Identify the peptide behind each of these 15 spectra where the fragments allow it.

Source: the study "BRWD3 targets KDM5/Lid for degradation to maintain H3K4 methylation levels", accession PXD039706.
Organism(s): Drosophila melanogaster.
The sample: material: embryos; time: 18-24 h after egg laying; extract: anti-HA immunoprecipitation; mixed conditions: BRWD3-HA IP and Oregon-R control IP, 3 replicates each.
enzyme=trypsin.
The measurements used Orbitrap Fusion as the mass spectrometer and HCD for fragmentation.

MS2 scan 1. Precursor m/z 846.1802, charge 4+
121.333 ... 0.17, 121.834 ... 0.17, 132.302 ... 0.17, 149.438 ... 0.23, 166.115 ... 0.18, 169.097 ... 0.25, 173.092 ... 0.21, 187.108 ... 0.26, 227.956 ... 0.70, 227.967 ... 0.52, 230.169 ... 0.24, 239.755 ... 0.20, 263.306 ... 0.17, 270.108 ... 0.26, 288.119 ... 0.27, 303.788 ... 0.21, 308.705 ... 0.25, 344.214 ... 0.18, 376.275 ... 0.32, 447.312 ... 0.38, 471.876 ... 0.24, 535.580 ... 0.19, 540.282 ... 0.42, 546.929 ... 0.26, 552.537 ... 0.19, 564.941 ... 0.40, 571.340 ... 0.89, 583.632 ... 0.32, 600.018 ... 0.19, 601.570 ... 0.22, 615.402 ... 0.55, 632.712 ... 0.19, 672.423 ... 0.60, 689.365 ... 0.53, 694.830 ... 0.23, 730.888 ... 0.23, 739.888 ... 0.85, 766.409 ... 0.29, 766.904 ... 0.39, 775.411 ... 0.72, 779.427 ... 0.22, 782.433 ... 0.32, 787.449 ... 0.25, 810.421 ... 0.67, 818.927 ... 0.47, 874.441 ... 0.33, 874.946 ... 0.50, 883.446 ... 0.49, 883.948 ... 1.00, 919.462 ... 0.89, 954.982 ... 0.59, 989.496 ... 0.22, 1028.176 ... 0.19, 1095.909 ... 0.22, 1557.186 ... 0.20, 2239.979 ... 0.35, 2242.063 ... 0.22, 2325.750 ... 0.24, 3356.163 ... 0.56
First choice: [TMT6plex]-NLNPNSNQQNSNQNLVNGNGTAADGPAAK[TMT6plex] via the M+1 peak (moderate)
Matched peaks: 230.169 whole tag, 344.214 b1, 376.275 y1, 447.312 y2, 571.340 b3, 615.402 y4, 672.423 y5, 782.433 b5, 787.449 y6

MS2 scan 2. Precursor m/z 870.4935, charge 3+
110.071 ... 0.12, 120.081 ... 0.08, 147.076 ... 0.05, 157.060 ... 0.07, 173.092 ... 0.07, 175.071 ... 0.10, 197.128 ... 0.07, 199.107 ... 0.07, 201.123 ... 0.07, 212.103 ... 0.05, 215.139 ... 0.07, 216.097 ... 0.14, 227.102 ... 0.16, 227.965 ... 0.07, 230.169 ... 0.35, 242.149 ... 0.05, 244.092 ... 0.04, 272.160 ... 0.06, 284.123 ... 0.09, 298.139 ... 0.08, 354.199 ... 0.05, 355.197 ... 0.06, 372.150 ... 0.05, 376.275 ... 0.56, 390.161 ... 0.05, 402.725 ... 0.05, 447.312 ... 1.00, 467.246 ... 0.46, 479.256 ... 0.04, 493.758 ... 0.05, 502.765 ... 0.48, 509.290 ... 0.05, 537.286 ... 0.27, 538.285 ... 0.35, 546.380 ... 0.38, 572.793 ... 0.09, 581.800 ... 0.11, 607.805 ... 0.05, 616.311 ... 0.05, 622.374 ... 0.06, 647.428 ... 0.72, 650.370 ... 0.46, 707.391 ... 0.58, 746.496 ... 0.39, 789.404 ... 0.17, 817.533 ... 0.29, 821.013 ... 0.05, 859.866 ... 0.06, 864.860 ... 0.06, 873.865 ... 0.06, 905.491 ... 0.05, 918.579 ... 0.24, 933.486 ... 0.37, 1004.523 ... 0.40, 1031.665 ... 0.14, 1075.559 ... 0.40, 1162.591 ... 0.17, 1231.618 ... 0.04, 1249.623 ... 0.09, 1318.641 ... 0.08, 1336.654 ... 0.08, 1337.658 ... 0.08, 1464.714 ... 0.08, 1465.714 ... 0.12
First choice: [TMT6plex]-SGYLGPEAASSSQLLTAVTVAK[TMT6plex] via the M+1 peak (very strong)
Matched peaks: 147.076 internal SS-CO, 157.060 internal SS-H2O, 173.092 internal TA, 175.071 internal SS, 197.128 internal LT-H2O, 199.107 internal PE-CO, 201.123 internal VT, 215.139 internal LT, 216.097 internal SQ, 227.102 internal PE, 230.169 whole tag, 242.149 internal QL, 272.160 internal TAV, 284.123 internal GPE, 298.139 internal PEA, 376.275 y1, 390.161 internal SSSQ, 447.312 y2, 509.290 a3, 537.286 b3, 538.285 b3 M+1, 546.380 y3, 622.374 a4, 647.428 y4, 650.370 b4, 707.391 b5, 746.496 y5, 817.533 y6, 905.491 a7, 918.579 y7, 933.486 b7, 1004.523 b8, 1031.665 y8, 1075.559 b9, 1162.591 b10, 1231.618 b11-H2O, 1249.623 b11, 1318.641 b12-H2O, 1336.654 b12, 1337.658 b12 M+1, 1464.714 b13, 1465.714 b13 M+1

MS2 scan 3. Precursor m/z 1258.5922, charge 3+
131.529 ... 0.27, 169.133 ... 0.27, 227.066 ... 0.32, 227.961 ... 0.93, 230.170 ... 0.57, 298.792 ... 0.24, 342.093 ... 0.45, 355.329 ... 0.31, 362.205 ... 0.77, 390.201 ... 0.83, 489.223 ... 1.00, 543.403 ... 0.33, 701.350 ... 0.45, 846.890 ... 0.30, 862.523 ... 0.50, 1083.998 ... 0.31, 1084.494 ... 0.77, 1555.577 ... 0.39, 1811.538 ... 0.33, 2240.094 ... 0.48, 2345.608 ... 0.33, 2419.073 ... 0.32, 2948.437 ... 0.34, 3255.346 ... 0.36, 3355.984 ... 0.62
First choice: [TMT6plex]-C[Carbamidomethyl]PVDFLGNPYVDC[Carbamidomethyl]RPPPQPIC[Carbamidomethyl]QLDTDC[Carbamidomethyl]PGR via the M+1 peak (weak)
Matched peaks: 230.170 whole tag, 362.205 a1, 390.201 b1, 489.223 y4, 701.350 b4, 1083.998 y18++, 1084.494 y18++ M+1

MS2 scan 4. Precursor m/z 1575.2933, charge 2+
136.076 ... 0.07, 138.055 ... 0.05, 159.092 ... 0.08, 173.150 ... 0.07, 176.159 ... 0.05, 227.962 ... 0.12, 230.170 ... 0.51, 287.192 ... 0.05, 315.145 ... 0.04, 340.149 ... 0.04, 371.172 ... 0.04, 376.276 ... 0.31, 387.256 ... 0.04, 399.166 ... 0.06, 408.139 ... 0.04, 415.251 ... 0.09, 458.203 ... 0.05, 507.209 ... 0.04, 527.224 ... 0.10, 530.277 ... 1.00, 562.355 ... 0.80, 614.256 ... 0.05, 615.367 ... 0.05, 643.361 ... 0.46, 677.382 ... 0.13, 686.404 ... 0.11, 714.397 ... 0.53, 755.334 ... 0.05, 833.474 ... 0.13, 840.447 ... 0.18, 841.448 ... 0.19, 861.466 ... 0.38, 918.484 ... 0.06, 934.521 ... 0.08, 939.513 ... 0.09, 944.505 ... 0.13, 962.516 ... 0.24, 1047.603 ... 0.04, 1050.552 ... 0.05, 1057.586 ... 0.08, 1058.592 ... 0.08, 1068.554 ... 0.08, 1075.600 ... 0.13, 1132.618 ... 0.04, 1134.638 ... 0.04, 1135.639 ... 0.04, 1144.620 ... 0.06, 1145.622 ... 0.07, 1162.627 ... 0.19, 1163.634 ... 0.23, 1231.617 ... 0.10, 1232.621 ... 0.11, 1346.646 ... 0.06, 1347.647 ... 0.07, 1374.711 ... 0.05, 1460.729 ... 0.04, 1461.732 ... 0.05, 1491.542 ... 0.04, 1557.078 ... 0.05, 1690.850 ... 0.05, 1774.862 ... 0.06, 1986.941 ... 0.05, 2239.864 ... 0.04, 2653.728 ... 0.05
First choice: [TMT6plex]-GQDLAFTLSPDWQIDYEVYDWK[TMT6plex] via the M+2 peak (weak); else [TMT6plex]-GQDLAFTLSPDWQ[Deamidated]IDYEVYDWK[TMT6plex] via the M+1 peak (weak)
From protein: Elongation factor 1-gamma (eEF1gamma, Q9NJH0)
Matched peaks for the first candidate: 136.076 Y immonium, 159.092 W immonium, 230.170 whole tag, 287.192 b1, 315.145 internal WQ, 376.276 y1, 387.256 a2, 399.166 internal PDW, 408.139 internal DYE, 415.251 b2, 507.209 internal DYEV, 527.224 internal PDWQ, 530.277 b3, 562.355 y2, 615.367 a4, 643.361 b4, 677.382 y3, 686.404 a5, 714.397 b5, 755.334 internal PDWQID, 833.474 a6, 840.447 y4, 841.448 y4 M+1, 861.466 b6, 934.521 a7, 939.513 y5, 944.505 b7-H2O, 962.516 b7, 1047.603 a8, 1050.552 y6-H2O, 1057.586 b8-H2O, 1058.592 b8-H2O M+1, 1068.554 y6, 1075.600 b8, 1134.638 a9, 1135.639 a9 M+1, 1144.620 b9-H2O, 1145.622 b9-H2O M+1, 1162.627 b9, 1163.634 b9 M+1, 1231.617 y7, 1232.621 y7 M+1, 1346.646 y8, 1347.647 y8 M+1, 1374.711 b11

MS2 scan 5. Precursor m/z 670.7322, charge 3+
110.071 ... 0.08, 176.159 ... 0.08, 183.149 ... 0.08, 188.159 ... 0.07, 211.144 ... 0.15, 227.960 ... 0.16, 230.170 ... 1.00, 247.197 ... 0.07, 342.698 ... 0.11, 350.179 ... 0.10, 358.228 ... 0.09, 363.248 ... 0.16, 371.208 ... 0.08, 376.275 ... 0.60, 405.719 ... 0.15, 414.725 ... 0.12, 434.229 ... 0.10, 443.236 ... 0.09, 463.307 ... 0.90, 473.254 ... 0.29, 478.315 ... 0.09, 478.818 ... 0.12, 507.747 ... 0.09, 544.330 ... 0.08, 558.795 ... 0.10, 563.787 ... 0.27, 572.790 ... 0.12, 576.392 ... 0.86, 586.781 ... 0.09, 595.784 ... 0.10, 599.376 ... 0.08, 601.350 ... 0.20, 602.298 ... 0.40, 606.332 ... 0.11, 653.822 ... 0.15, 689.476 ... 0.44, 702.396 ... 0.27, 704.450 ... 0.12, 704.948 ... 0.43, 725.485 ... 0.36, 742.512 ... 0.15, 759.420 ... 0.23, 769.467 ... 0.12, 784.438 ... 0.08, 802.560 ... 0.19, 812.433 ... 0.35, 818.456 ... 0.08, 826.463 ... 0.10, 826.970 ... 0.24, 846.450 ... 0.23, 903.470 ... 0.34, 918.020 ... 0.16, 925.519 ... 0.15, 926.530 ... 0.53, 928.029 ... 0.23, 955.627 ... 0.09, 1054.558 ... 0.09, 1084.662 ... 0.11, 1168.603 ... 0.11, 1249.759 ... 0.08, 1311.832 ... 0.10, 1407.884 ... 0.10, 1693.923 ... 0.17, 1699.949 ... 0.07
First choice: [TMT6plex]-QDEPLLENVPIRK[TMT6plex] via the M+1 peak (very strong)
From protein: LD19715p (TwdlF, Q9VMZ5)
Matched peaks: 230.170 whole tag, 358.228 b1, 363.248 y4-NH3++, 376.275 y1, 473.254 b2, 478.315 y6++, 478.818 y6++ M+1, 599.376 y8++, 602.298 b3, 704.450 y10++, 704.948 y10++ M+1, 725.485 y4-NH3, 742.512 y4, 784.438 a5, 812.433 b5, 925.519 b6, 926.530 b6 M+1, 955.627 y6, 1054.558 b7, 1084.662 y7, 1168.603 b8, 1407.884 y10

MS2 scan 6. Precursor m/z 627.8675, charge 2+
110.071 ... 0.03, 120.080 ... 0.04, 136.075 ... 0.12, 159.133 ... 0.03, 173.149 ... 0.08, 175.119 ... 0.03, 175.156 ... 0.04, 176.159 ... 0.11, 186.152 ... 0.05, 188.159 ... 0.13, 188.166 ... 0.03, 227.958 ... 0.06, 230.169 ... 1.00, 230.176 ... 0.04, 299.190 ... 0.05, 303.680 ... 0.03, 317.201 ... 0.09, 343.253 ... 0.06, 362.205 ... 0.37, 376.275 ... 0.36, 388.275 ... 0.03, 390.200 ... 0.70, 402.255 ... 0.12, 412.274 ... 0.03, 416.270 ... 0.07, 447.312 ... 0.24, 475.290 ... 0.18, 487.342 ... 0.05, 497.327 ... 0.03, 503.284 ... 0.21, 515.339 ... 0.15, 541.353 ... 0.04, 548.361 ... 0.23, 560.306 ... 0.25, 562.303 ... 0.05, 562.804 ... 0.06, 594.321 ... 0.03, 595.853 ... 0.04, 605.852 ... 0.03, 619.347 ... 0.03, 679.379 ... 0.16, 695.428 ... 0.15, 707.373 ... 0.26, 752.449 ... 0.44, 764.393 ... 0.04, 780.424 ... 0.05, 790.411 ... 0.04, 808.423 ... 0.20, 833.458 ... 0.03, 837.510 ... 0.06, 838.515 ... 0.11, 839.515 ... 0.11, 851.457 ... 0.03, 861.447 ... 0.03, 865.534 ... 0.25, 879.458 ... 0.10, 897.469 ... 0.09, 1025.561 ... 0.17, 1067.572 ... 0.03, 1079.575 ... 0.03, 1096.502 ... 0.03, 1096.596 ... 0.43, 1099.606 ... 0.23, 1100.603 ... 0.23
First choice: [TMT6plex]-C[Carbamidomethyl]IGFTAK[TMT6plex] (very strong)
Precursor error: -0.3 ppm
From protein: Small ribosomal subunit protein eS1 (RpS3A, P55830)
Cleavage: one end was not made by the enzyme
Matched peaks: 120.080 F immonium, 230.169 whole tag, 362.205 a1, 376.275 y1, 390.200 b1, 447.312 y2, 475.290 a2, 503.284 b2, 548.361 y3, 560.306 b3, 679.379 a4, 695.428 y4, 707.373 b4, 752.449 y5, 780.424 a5, 790.411 b5-H2O, 808.423 b5, 861.447 b6-H2O, 865.534 y6, 879.458 b6

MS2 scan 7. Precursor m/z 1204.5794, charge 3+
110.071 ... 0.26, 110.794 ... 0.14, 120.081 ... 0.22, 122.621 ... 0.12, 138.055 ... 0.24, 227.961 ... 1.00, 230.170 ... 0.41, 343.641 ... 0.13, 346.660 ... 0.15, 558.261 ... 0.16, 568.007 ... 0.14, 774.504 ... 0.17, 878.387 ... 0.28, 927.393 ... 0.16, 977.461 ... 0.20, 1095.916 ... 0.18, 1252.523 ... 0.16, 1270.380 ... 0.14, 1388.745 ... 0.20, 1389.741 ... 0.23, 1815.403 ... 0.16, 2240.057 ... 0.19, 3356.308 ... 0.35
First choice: [TMT6plex]-FC[Carbamidomethyl]PEDVC[Carbamidomethyl]DFESHTIQQPC[Carbamidomethyl]IEDLVWK[TMT6plex] via the M+1 peak (strong)
From protein: CAP, isoform R (CAP, Q966V0)
Matched peaks: 110.071 H immonium, 120.081 F immonium, 230.170 whole tag, 774.504 y4, 878.387 b5, 927.393 b13++, 977.461 b6, 1252.523 b8, 1388.745 y9, 1389.741 y9 M+1

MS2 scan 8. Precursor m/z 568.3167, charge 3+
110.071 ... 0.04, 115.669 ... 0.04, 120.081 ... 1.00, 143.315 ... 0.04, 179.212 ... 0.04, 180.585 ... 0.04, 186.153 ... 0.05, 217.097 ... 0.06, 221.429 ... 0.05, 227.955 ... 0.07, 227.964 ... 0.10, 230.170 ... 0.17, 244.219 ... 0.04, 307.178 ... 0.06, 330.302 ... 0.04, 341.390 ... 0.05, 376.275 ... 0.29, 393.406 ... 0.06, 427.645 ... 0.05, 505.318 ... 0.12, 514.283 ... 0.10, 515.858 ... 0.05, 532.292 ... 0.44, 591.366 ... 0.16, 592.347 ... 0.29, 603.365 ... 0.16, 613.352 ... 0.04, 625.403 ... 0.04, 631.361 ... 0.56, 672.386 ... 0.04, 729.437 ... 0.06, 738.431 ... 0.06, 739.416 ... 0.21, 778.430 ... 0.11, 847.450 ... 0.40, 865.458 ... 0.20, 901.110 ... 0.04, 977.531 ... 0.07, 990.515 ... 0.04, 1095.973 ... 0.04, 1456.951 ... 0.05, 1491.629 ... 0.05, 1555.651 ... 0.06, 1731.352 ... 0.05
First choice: [TMT6plex]-AGSSVFSVFSQ[Deamidated]K[TMT6plex] (very strong)
Precursor error: -3.6 ppm
Matched peaks: 120.081 F immonium, 230.170 whole tag, 376.275 y1, 505.318 y2, 514.283 b4-H2O, 532.292 b4, 592.347 y3, 603.365 a5, 613.352 b5-H2O, 631.361 b5, 739.416 y4, 778.430 b6, 847.450 b7-H2O, 865.458 b7

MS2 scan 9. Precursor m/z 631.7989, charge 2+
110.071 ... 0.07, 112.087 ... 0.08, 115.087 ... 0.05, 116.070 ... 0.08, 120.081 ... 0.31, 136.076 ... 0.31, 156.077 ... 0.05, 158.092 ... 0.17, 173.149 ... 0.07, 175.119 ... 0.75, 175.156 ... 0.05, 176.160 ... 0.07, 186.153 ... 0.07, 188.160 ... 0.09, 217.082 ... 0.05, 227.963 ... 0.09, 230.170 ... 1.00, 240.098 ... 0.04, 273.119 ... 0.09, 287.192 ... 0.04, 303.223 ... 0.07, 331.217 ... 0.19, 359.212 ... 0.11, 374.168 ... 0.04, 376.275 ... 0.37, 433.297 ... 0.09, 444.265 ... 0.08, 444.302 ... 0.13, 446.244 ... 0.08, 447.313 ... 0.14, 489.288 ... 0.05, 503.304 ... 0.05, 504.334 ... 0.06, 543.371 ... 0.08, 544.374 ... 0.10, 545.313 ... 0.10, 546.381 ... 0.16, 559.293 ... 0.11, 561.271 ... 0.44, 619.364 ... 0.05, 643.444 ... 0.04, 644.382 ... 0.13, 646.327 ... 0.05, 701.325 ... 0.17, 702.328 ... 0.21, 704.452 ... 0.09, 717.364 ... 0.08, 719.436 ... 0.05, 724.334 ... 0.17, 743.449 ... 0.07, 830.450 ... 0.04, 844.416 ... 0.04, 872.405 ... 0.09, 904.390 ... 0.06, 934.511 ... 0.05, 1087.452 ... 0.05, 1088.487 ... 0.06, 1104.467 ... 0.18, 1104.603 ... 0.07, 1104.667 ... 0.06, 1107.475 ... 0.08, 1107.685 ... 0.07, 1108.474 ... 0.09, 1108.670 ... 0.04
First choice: [TMT6plex]-ESDYFTDR via the M+1 peak (very strong)
From protein: dolichyl-diphosphooligosaccharide--protein glycotransferase (Stt3B, Q7KN63)
Matched peaks: 112.087 R-NH3 immonium, 120.081 F immonium, 136.076 Y immonium, 158.092 y1-NH3, 175.119 y1, 230.170 whole tag, 273.119 y2-NH3, 331.217 a1, 359.212 b1, 374.168 y3-NH3, 446.244 b2, 561.271 b3, 701.325 y5, 702.328 y5 M+1, 724.334 b4

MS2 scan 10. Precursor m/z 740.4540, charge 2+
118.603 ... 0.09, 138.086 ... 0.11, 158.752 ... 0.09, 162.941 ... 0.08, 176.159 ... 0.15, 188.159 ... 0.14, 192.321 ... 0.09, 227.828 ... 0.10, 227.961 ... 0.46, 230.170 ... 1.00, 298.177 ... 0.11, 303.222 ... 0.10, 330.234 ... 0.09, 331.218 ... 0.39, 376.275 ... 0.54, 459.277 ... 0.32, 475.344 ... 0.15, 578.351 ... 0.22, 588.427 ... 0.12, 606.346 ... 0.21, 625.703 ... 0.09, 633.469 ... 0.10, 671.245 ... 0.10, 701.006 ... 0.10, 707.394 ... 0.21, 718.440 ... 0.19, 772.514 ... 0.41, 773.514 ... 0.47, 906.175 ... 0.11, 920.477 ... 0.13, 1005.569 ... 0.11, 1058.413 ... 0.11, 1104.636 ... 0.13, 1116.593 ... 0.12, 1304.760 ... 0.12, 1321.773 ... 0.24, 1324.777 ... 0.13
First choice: [TMT6plex]-TQFTPSIVK[TMT6plex] via the M+1 peak (very strong)
Matched peaks: 230.170 whole tag, 298.177 internal PSI, 303.222 a1, 331.218 b1, 376.275 y1, 459.277 b2, 475.344 y2, 578.351 a3, 588.427 y3, 606.346 b3, 707.394 b4, 772.514 y5, 773.514 y5 M+1

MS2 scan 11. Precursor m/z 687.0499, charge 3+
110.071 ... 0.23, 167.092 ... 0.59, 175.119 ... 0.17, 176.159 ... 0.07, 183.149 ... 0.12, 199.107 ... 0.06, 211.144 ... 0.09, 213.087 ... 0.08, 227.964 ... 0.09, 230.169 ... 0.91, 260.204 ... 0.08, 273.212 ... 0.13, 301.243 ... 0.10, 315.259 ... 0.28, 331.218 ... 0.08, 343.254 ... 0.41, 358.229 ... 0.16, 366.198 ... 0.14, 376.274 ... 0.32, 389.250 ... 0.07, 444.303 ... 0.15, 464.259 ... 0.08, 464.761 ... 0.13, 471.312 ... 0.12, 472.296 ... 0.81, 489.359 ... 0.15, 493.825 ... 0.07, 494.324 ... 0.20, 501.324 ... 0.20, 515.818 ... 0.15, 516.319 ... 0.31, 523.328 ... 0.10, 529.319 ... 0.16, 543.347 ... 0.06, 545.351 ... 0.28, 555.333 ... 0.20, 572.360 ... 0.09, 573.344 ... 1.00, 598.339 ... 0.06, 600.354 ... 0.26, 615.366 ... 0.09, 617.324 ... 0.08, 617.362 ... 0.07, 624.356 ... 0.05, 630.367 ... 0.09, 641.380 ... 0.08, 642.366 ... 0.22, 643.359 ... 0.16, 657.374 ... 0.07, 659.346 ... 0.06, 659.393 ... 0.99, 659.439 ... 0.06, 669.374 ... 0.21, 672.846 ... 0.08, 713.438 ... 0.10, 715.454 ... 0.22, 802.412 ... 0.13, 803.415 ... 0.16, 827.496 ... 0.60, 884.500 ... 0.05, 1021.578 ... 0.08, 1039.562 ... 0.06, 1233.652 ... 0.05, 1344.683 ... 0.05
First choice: [TMT6plex]-TRDEVPMLGDPELK[TMT6plex] via the M+1 peak (moderate)
Matched peaks: 230.169 whole tag, 331.218 b1, 358.229 y4++, 366.198 b4++, 376.274 y1, 464.259 b6++, 464.761 b6++ M+1, 489.359 y2, 715.454 y4

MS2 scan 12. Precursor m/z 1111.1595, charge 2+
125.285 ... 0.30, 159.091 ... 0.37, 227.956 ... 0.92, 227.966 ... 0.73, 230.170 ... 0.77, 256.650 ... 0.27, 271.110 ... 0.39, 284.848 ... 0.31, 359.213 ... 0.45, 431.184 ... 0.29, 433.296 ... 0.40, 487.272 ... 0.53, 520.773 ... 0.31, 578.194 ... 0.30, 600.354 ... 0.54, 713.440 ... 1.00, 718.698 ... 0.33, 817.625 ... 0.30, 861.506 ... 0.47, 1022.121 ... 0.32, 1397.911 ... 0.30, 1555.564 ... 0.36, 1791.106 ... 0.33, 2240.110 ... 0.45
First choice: [TMT6plex]-EQLLFPLQFSELLGK[TMT6plex] via the M+1 peak (moderate)
Matched peaks: 230.170 whole tag, 359.213 b1, 433.296 y2, 487.272 b2, 600.354 b3, 713.440 b4

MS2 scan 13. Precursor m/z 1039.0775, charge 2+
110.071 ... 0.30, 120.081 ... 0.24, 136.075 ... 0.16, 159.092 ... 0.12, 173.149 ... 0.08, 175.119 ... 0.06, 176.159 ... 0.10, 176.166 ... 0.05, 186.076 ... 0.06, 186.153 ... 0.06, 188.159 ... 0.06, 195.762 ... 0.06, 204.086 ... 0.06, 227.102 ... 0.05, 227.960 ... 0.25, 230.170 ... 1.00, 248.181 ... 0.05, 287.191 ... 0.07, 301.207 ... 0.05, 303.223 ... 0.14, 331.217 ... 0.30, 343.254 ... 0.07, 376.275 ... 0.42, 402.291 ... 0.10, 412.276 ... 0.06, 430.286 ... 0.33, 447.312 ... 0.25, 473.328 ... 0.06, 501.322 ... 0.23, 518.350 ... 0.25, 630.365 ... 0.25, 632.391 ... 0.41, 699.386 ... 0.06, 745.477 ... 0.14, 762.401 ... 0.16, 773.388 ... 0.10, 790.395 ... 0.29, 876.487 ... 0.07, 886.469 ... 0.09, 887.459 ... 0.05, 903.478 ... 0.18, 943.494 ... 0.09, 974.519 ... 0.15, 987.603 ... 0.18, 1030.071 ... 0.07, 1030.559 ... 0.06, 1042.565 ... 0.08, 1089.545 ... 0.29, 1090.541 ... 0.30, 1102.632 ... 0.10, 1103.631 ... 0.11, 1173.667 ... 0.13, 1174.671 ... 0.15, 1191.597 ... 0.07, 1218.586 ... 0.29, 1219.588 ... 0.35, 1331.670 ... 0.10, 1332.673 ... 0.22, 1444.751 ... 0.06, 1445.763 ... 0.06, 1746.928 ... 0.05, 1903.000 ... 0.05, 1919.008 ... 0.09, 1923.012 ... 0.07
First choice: [TMT6plex]-TVAEC[Carbamidomethyl]LADELINAAK[TMT6plex] via the M+1 peak (very strong)
From protein: Small ribosomal subunit protein uS7B (RpS5b, Q9VFE4)
Matched peaks: 230.170 whole tag, 303.223 a1, 331.217 b1, 376.275 y1, 402.291 a2, 412.276 b2-H2O, 430.286 b2, 447.312 y2, 473.328 a3, 501.322 b3, 518.350 y3, 630.365 b4, 632.391 y4, 745.477 y5, 762.401 a5, 790.395 b5, 903.478 b6, 974.519 b7, 987.603 y7, 1089.545 b8, 1090.541 b8 M+1, 1102.632 y8, 1103.631 y8 M+1, 1173.667 y9, 1174.671 y9 M+1, 1218.586 b9, 1219.588 b9 M+1, 1331.670 b10, 1332.673 b10 M+1, 1444.751 b11, 1445.763 b11 M+1

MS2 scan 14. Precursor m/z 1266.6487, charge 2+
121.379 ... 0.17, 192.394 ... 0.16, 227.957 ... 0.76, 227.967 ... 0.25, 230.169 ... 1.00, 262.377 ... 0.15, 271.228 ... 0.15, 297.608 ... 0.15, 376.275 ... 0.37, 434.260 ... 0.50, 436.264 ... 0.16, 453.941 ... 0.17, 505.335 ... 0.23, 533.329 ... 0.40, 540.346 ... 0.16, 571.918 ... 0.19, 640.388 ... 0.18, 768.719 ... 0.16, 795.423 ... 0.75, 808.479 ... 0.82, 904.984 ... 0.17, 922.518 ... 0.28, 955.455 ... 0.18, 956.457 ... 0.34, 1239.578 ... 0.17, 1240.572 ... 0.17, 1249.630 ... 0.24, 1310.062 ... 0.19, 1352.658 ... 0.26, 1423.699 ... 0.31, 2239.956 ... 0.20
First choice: [TMT6plex]-GFVFDC[Carbamidomethyl]PEGLAWNPATYK[TMT6plex] via the M+2 peak (strong)
From protein: Isoform A of Protein obstructor-E (obst-E, Q9VMM6-2)
Matched peaks: 230.169 whole tag, 376.275 y1, 434.260 b2, 505.335 a3, 533.329 b3, 640.388 y3, 795.423 b5, 808.479 y5, 922.518 y6, 955.455 b6, 956.457 b6 M+1

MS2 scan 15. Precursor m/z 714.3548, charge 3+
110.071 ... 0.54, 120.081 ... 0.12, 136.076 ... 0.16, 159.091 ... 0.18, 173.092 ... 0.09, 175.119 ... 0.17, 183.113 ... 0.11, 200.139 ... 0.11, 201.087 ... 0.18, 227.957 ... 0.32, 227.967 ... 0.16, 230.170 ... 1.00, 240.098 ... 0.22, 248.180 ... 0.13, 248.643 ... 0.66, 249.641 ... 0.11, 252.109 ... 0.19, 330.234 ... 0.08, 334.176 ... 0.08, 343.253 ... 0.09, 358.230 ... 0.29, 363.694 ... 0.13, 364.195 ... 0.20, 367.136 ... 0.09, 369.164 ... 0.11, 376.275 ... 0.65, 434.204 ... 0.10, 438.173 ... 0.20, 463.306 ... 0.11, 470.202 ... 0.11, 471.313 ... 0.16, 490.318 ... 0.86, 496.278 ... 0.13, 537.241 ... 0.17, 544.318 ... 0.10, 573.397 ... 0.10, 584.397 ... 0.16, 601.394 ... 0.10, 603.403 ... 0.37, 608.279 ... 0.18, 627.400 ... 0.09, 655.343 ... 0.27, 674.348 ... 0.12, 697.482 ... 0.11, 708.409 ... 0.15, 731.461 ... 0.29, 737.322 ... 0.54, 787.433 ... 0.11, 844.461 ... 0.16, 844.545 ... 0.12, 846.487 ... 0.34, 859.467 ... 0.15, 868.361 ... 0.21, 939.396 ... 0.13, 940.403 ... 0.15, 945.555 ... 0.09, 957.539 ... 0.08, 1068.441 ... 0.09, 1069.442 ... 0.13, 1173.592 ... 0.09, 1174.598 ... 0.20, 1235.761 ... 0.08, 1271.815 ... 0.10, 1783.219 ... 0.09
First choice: HNDAVAEMAEQVDQLNK[TMT6plex] (very strong)
Precursor error: +0.2 ppm
Matched peaks: 110.071 H immonium, 230.170 whole tag, 252.109 b2, 367.136 b3, 369.164 b7++, 376.275 y1, 438.173 b4, 470.202 b9++, 490.318 y2, 537.241 b5, 603.403 y3, 608.279 b6, 731.461 y4, 737.322 b7, 846.487 y5, 868.361 b8, 939.396 b9, 945.555 y6, 1068.441 b10